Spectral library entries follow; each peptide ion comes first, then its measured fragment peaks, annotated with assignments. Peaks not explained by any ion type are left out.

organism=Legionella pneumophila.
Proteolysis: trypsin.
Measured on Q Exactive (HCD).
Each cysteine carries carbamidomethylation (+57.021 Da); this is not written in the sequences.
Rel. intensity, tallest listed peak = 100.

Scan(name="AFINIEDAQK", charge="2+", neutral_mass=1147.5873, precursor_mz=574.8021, data=[(101.071,8,"Imm-Q"),(120.081,89,"Imm-F"),(129.102,35,"y1-H2O"),(130.086,6,"y1-NH3"),(147.113,16,"y1"),(191.118,100,"a2"),(200.139,12,"int IN-CO"),(219.113,78,"b2"),(228.134,28,"int IN"),(233.165,18,"int FI-CO"),(258.145,8,"y2-NH3"),(261.159,8,"int FI"),(275.171,8,"y2"),(332.197,7,"b3"),(346.208,19,"y3"),(446.241,7,"b4"),(461.235,20,"y4"),(590.278,47,"y5"),(703.363,35,"y6"),(800.378,16,"y7-NH3"),(817.405,75,"y7"),(930.489,41,"y8")])
Reliability: 99%